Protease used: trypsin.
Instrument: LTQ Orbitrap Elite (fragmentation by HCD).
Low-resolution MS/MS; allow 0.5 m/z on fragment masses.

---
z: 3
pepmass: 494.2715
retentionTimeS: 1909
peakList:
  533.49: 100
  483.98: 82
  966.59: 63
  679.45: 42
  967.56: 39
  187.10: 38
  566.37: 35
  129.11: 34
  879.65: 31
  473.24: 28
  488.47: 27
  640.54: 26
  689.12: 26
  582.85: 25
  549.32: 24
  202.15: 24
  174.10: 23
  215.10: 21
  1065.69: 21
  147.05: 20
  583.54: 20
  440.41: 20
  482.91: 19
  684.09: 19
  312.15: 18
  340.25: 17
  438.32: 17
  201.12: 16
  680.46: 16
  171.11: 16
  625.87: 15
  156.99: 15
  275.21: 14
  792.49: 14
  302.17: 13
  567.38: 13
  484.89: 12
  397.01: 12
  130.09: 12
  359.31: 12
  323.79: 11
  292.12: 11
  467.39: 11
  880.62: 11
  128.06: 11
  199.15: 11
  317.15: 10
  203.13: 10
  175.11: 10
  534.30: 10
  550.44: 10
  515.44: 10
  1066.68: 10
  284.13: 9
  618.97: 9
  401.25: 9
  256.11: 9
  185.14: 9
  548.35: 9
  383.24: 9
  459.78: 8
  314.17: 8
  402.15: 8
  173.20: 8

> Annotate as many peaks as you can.
y1+: 147.05
y2+: 275.21
y3+: 438.32
y4+: 566.37
y5+: 679.45
y5++: 340.25
y6+: 792.49
y6++: 397.01
y7+: 879.65
y7++: 440.41
y8+: 966.59
y8++: 483.98
y9+: 1065.69
y9++: 533.49
y10++: 582.85
y11++: 640.54
y12++: 684.09
b2+: 202.15
b3+: 317.15
y1-H2O+: 129.11
y4-H2O+: 548.35
y4-NH3+: 549.32
a2+: 174.10
precursor-H2O+++: 488.47
y4-NH3+ M+1: 550.44
y4+ M+1: 567.38
y5+ M+1: 680.46
y7+ M+1: 880.62
y8+ M+1: 967.56
y9+ M+1: 1066.68

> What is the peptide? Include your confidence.
NSDVVSSLIQYKK
ID confidence: confident, 99%
Lower-ranked matches: nothing close

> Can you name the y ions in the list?
y1, y2, y3, y4, y5, y6, y7, y8, y9, y10, y11 and y12.